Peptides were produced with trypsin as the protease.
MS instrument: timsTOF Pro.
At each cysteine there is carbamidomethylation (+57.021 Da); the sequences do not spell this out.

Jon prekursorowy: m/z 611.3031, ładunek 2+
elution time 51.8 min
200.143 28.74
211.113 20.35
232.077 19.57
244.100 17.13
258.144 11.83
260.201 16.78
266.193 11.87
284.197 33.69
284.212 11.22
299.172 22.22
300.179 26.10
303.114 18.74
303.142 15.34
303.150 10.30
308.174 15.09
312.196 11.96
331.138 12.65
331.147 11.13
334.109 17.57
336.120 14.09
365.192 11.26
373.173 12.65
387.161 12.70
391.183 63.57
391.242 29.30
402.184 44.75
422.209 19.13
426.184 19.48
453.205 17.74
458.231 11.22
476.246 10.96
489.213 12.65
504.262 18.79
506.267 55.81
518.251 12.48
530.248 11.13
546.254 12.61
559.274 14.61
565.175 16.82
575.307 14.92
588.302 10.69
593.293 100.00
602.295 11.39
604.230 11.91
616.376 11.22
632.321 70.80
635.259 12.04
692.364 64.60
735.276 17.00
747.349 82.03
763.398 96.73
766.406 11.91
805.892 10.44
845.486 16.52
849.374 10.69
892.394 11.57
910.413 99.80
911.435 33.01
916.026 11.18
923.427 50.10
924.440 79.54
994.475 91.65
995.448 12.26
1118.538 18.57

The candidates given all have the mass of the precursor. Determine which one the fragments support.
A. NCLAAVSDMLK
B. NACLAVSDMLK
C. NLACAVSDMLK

C. b and y ions that find a matching peak: 7 for A, 7 for B and 10 for C.

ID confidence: 99%
What each peak is:
ion	m/z
y(2)	260.201
y(3)	391.242
y(4)	506.267
y(5)	593.293
y(6)	692.364
y(7)	763.398
y(8)	923.427
y(9)	994.475
b(3)	299.172
b(5)	530.248
a(2)	200.143
precursor-H2O++	602.295
internal-AVS	258.144
internal-ACA	303.114
internal-CAV	331.147
internal-SDM	334.109
internal-AVSD	373.173
internal-ACAV	402.184